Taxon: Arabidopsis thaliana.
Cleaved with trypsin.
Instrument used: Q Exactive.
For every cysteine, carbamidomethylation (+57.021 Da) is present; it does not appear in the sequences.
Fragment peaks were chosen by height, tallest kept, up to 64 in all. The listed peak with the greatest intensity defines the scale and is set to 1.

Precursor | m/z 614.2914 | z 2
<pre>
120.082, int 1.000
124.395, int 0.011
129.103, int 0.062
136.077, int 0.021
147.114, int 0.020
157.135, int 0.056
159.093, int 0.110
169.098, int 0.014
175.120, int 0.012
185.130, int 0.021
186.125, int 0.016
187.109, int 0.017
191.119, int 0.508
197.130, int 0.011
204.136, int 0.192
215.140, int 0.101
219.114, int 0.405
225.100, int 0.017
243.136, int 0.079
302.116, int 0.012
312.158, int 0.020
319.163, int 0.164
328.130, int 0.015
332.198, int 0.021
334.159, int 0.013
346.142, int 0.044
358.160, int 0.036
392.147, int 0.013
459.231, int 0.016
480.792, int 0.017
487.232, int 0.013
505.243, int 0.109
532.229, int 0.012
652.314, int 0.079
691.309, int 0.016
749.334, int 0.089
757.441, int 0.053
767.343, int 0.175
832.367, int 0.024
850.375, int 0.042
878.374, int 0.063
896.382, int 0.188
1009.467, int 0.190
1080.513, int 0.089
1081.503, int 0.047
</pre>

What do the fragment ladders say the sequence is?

Converting the precursor at m/z 614.2914 (2+) to neutral mass gives 1226.568 Da.

y series (read from the C-terminus; start 19.018, water plus a proton):
y1 147.114: +128.096 = K
y2 204.136: +57.022 = G
y3 319.163: +115.027 = D
y4 505.243: +186.080 = W
y5 652.314: +147.071 = F
y6 767.343: +115.029 = possibly D
y7 896.382: +129.039 = E
y8 1009.467: +113.085 = L/I
y9 1080.513: +71.046 = A
The whole peptide (MH+) lies 147.06 above the last y ion, matching F

From the N-terminus, the b series, with one proton (1.007) as its origin:
b2 219.114: +218.107 = a gap that fits A + F (order open)
b3 332.198: +113.084 = L/I

Together the steps give FALE(115.029 Da)FWDGK, with each open stretch written as its mass. Each L may be isoleucine.

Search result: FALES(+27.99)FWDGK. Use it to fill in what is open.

S(+27.99) weighs 115.027, for the gap of 115.029.
Whole peptide: calculated 1226.561 Da, measured 1226.568.

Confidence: 90%
Peak identities: {"147.114": "y1", "204.136": "y2", "319.163": "y3", "505.243": "y4", "652.314": "y5", "767.343": "y6", "896.382": "y7", "1009.467": "y8", "1080.513": "y9", "219.114": "b2", "332.198": "b3", "129.103": "y1-H2O", "186.125": "y2-H2O", "187.109": "y2-NH3", "487.232": "y4-H2O", "749.334": "y6-H2O", "878.374": "y7-H2O", "191.119": "a2", "157.135": "int(AL-CO)", "185.130": "int(AL)", "215.140": "int(LE-CO)", "243.136": "int(LE)", "302.116": "int(WD)", "334.159": "int(FW)", "358.160": "int(LES(+27.99))", "392.147": "int(ES(+27.99)F)", "120.082": "F immonium", "159.093": "W immonium"}